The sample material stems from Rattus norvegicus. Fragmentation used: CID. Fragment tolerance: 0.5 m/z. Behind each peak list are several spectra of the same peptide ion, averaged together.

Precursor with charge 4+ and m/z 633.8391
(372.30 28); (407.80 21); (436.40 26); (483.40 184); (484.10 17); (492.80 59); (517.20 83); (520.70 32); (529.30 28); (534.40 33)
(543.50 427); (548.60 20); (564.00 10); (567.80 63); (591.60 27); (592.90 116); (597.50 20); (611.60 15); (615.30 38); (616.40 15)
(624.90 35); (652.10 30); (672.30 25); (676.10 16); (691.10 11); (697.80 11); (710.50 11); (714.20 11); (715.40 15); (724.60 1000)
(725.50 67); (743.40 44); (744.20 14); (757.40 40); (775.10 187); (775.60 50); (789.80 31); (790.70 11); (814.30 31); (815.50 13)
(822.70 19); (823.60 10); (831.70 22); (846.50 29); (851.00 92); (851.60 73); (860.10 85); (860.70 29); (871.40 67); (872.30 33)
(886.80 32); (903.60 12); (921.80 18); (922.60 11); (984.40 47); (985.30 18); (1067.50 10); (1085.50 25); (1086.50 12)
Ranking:
1) FPEAVQAAGLTPETPAEILALEHK 0.90
PTMs: none
Calculated mass: 2531.3272 Da
Explained intensity: 67%
Source protein: Threonine synthase-like 2 (Thnsl2, Q5M7T9)
Organism: Rattus norvegicus
Explained peaks:
483.40 → y13 3+
517.20 → y14 3+
543.50 → b11 2+
672.30 → b6
724.60 → y13 2+
743.40 → b7
775.10 → y14 2+
814.30 → b8
831.70 → y15 2+
851.00 → y16-H2O 2+
860.10 → y16 2+
871.40 → b9
872.30 → b9 isotope
984.40 → b10
985.30 → b10 isotope
1085.50 → b11
1086.50 → b11 isotope